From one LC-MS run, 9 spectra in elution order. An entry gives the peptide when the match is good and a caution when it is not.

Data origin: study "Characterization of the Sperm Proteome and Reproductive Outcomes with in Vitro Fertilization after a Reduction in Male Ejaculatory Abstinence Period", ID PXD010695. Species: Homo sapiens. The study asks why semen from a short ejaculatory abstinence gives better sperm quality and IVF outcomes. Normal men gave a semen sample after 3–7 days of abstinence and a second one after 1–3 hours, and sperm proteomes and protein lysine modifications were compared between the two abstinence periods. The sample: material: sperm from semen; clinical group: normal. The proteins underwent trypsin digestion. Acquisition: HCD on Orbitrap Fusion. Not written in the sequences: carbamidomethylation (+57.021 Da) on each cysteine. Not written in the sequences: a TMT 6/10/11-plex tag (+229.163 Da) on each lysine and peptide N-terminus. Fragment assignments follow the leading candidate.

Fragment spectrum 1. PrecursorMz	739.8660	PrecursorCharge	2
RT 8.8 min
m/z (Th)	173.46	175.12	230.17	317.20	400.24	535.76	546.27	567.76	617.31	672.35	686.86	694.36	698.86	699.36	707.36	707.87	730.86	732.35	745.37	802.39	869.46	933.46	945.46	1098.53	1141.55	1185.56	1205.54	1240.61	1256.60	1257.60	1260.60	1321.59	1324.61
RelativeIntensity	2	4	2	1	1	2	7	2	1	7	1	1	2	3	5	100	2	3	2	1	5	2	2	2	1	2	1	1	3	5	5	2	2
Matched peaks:
y1 175.12
y9 933.46
b1 317.20
b4 546.27
b5 617.31
b6 745.37
b7 802.39
b11 1205.54
y9-CH4SO 869.46
y12-CH4SO 1098.53
b11-CH4SO 1141.55
b12-CH4SO 1240.61
prec-CH4SO^2 707.87
prec-H2O^2 730.86
intact tag 230.17
Sequence: SGGDAQGM[Oxidation]NAAVR - 90%

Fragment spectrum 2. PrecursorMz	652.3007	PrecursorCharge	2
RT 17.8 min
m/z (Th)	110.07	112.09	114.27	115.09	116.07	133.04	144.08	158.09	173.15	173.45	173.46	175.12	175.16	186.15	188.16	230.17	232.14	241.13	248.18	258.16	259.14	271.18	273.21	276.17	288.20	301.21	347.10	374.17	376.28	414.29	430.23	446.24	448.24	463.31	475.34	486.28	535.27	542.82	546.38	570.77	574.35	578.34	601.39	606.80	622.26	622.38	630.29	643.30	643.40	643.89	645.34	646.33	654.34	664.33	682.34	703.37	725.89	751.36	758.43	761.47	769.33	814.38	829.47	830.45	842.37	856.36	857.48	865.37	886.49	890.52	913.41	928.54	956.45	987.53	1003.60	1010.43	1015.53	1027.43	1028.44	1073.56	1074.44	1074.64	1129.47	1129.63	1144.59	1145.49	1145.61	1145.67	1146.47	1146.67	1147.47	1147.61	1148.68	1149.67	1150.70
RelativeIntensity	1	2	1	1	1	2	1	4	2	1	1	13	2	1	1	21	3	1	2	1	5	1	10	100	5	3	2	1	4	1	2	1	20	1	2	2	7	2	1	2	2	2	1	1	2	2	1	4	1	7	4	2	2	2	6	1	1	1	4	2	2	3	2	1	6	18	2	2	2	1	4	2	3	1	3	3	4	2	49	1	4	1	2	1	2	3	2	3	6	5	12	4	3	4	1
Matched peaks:
y1 175.12
y2 276.17
y5 622.26
y6 769.33
y7 856.36
b1 448.24
b2 535.27
b3 682.34
b4 842.37
b5 913.41
b6 1028.44
y1-NH3 158.09
y2-H2O 258.16
y2-NH3 259.14
y3-NH3 374.17
b3-H2O 664.33
b6-H2O 1010.43
a3 654.34
a4 814.38
prec-H2O^2 643.30
internal CAD 347.10
immonium R-NH3 112.09
immonium C(cam) 133.04
intact tag 230.17
Sequence: W[Dioxidation]SFCADTR - 90%

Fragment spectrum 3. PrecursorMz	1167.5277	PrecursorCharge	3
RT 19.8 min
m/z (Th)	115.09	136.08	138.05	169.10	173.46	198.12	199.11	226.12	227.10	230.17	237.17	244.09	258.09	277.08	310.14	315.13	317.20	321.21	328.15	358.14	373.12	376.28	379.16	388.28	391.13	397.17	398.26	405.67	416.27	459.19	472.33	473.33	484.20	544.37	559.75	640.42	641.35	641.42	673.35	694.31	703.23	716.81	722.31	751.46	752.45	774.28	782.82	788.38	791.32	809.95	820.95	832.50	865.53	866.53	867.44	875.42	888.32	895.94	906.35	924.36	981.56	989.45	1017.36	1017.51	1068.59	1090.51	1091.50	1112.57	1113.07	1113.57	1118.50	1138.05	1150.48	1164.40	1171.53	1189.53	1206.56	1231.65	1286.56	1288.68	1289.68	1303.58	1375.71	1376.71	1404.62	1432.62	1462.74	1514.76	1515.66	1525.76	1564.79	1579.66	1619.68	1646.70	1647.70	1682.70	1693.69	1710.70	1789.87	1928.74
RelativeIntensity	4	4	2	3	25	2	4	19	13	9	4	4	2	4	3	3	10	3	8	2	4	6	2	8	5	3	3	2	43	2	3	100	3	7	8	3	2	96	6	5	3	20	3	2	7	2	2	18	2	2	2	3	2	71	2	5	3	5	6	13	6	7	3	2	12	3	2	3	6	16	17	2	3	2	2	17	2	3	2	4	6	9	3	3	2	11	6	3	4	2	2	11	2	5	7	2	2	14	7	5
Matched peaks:
y1 376.28
y2 473.33
y2^2 237.17
y3 544.37
y4 641.42
y4^2 321.21
y6 866.53
y7 981.56
y8 1068.59
y9 1231.65
y10 1288.68
y11 1375.71
y12 1462.74
y15 1789.87
b1 317.20
b2 416.27
b4 673.35
b5 788.38
b6 875.42
b7 989.45
b8 1118.50
b9 1189.53
b10 1303.58
b11 1432.62
b12 1579.66
b13 1710.70
y5-NH3 752.45
b2-H2O 398.26
b9-H2O 1171.53
b10-NH3 1286.56
b12-CH4SO 1515.66
b13-CH4SO 1646.70
a2 388.28
a11 1404.62
a13 1682.70
internal PA 169.10
internal PQ-CO 198.12
internal PE-CO 199.11
internal PQ 226.12
internal PE 227.10
internal NE 244.09
internal PC 258.09
internal EM[Oxidation] 277.08
internal PET-H2O 310.14
internal NEA 315.13
internal PET 328.15
internal MPE 358.14
internal PCD 373.12
internal NEM[Oxidation] 391.13
internal MPET 459.19
internal PCDSNE 703.23
immonium Y 136.08
intact tag 230.17
y10 isotope 1289.68
y11 isotope 1376.71
b13-CH4SO isotope 1647.70
Sequence: SVPCDSNEANEM[Oxidation]MPETSSGYSDPQPAPK picked at isotope +1 - 90%; SVPCDSNEANEMM[Oxidation]PETSSGYSDPQPAPK picked at isotope +1 - 10%
Localization is not certain.

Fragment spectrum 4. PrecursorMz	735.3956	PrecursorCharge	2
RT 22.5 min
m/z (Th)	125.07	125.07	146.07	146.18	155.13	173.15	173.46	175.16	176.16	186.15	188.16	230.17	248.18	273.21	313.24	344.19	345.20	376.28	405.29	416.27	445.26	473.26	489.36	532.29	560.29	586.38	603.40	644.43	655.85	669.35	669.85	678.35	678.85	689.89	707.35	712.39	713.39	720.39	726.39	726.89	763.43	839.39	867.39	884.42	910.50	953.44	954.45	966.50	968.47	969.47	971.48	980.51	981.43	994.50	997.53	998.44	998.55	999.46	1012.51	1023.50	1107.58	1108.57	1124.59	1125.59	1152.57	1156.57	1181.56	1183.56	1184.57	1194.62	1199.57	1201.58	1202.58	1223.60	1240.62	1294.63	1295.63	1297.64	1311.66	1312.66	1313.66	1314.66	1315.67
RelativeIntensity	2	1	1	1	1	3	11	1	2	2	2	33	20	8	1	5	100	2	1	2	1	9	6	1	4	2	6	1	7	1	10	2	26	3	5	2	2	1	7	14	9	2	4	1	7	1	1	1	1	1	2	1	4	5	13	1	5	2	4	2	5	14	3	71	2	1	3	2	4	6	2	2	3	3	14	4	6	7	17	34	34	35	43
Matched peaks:
y2 489.36
y3 603.40
y4 763.43
y5 910.50
y6 997.53
y7 1125.59
b1 345.20
b2 473.26
b3 560.29
b4 707.35
b5 867.39
b6 981.43
b7^2 669.85
y3-NH3 586.38
y6-NH3 980.51
y7-H2O 1107.58
y7-NH3 1108.57
a2 445.26
a3 532.29
a5 839.39
prec-H2O^2 726.39
prec-NH3^2 726.89
intact tag 230.17
Sequence: N[Deamidated]QSFCNKI - 99%

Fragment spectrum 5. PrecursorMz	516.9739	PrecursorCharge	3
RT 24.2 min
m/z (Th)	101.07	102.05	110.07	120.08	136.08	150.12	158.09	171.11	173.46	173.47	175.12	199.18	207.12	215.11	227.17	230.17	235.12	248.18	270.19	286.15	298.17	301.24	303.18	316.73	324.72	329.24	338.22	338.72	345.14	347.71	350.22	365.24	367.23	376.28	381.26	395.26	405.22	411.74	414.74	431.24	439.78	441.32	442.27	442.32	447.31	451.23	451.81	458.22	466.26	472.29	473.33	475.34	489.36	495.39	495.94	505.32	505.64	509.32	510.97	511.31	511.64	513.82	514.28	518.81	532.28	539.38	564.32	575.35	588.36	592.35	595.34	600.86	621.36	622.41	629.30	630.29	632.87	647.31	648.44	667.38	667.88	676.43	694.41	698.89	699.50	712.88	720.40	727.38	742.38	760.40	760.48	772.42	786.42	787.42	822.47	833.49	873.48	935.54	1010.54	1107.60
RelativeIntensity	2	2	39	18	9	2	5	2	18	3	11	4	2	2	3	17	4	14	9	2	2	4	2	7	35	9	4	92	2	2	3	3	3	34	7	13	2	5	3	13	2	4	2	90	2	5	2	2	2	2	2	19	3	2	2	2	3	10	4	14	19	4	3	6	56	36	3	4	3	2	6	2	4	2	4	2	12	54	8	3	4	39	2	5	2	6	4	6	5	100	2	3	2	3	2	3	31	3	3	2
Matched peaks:
y1 175.12
y3 303.18
y5 431.24
y6 532.28
y7 647.31
y8 760.40
y9 873.48
y10 1010.54
y11 1107.60
b1 329.24
b2 442.32
b3 539.38
b4 676.43
b4^2 338.72
b5^2 395.26
b6^2 451.81
b7^2 509.32
b9^2 588.36
y1-NH3 158.09
y2-NH3 215.11
y3-NH3 286.15
y6-H2O 514.28
y7-H2O 629.30
y8-H2O 742.38
a1 301.24
a4 648.44
prec-H2O^3 510.97
internal IL-CO 199.18
internal PH-CO 207.12
internal IL 227.17
internal PH 235.12
internal DTGA 345.14
immonium H 110.07
intact tag 230.17
Sequence: VLPHILDTGAAGR - 99%

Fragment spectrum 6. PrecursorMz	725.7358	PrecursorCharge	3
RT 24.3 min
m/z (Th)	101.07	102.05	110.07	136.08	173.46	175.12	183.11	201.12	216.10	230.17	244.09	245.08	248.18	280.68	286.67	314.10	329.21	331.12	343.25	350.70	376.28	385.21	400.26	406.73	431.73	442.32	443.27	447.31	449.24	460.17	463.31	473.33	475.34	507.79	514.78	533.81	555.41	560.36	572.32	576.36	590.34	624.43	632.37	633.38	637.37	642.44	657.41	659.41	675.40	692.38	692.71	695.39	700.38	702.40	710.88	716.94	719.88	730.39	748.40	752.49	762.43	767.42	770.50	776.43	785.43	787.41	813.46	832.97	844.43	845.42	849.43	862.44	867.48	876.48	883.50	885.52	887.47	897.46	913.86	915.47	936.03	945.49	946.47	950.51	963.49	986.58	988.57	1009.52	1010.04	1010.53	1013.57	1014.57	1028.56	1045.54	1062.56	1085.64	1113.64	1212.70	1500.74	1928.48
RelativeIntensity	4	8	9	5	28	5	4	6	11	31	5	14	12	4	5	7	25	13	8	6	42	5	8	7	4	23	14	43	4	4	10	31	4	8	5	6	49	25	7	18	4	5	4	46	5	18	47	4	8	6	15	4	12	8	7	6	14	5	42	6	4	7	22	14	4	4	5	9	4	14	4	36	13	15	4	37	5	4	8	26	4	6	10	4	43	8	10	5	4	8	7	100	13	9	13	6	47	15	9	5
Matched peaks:
y1 376.28
y2 447.31
y3 576.36
y4 633.38
y5 748.40
y6 862.44
y6^2 431.73
y7 963.49
y8 1062.56
b1 343.25
b2 442.32
b3 555.41
b4 642.44
b5 770.50
b6 885.52
b7 1014.57
b8 1113.64
b9 1212.70
y5-H2O 730.39
y6-H2O 844.43
y6-NH3 845.42
y7-H2O 945.49
y7-NH3 946.47
y8-NH3 1045.54
b4-H2O 624.43
b5-H2O 752.49
a7 986.58
a8 1085.64
internal IS-H2O 183.11
internal IS 201.12
internal SQ 216.10
internal QD 244.09
internal DE 245.08
internal SQD 331.12
internal SQDE 460.17
immonium Q 101.07
immonium E 102.05
intact tag 230.17
Sequence: IVISQDEVVTNN[Deamidated]GEAK - 99%

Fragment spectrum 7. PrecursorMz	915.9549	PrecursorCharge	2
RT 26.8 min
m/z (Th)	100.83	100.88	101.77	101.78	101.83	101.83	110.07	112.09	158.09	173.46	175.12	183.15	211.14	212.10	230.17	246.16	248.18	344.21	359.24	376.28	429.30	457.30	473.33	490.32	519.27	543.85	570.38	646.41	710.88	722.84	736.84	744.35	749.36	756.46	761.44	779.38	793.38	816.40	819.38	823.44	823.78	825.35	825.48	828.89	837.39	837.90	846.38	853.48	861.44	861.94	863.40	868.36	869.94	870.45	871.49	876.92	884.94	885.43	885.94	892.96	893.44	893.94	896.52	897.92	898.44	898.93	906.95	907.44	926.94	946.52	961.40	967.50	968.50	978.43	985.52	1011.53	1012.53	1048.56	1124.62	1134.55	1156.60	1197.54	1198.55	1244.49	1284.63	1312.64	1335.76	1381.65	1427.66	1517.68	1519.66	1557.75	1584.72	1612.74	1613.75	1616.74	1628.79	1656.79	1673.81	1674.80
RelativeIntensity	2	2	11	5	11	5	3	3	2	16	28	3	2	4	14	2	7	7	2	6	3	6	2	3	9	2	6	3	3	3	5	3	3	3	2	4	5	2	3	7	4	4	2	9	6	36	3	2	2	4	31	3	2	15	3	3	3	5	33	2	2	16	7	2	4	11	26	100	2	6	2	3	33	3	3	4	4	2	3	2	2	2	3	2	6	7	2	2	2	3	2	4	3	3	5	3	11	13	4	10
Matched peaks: none
Sequence: not identified

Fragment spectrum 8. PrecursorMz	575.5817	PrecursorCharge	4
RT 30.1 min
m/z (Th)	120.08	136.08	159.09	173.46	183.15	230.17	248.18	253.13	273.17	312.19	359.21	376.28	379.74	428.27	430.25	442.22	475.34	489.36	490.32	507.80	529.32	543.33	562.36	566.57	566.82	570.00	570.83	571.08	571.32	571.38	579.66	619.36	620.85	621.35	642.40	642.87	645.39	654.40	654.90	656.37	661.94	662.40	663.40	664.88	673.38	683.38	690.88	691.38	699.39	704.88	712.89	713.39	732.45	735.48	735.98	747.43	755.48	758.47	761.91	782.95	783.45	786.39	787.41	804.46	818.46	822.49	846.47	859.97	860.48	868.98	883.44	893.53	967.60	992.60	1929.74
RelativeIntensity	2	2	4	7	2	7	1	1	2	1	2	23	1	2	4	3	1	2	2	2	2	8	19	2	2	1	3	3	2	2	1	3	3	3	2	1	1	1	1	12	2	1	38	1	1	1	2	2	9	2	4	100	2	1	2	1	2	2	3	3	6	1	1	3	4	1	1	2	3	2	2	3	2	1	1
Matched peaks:
y1 376.28
y2 562.36
y3 663.40
b1 359.21
b2 430.25
b3 543.33
b7^2 507.80
b9^2 620.85
b10^2 656.37
b11^2 713.39
b12^2 761.91
b13^2 818.46
b14^2 868.98
y2-NH3^2 273.17
y3-H2O 645.39
y4-H2O 758.47
y4-H2O^2 379.74
y5-H2O^2 428.27
b11-NH3^2 704.88
b14-H2O^2 859.97
prec-H2O^4 570.83
prec-NH3^4 571.08
internal PLT 312.19
immonium F 120.08
immonium W 159.09
intact tag 230.17
b9^2 isotope 621.35
b14-H2O^2 isotope 860.48
Sequence: EALPAFRPEANPLTWK picked at isotope +1 - 99%

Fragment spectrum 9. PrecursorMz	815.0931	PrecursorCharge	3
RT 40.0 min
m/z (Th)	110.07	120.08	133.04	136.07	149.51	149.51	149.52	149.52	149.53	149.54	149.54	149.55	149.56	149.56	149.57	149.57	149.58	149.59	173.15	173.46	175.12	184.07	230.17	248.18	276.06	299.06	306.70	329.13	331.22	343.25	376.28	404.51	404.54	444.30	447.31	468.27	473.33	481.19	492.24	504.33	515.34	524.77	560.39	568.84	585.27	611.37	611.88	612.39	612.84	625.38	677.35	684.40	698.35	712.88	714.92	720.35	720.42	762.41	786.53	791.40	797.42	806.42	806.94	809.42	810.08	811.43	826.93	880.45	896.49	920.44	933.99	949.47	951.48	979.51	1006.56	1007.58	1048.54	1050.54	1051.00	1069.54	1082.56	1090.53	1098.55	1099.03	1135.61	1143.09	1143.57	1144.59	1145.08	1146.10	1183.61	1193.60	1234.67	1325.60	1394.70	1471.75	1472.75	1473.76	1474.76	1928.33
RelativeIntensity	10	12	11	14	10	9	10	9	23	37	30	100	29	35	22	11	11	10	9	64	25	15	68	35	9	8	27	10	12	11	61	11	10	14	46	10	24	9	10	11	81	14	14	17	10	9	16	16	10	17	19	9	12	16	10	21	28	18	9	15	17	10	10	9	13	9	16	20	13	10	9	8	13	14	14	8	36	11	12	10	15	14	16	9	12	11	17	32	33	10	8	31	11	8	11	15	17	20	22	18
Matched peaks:
y1 376.28
y2 447.31
y3 560.39
y4 720.42
y5 880.45
y6 951.48
y7 1048.54
y7^2 524.77
b1 331.22
b2 444.30
b3 515.34
b4 612.39
b8 1006.56
b10 1234.67
b11 1394.70
b12-H2O 1473.76
internal CPA 329.13
internal PPPEA 492.24
immonium C(cam) 133.04
intact tag 230.17
b12-H2O isotope 1474.76
Sequence: TLAPPPEALDCPACCLAK picked at isotope +1 - 99%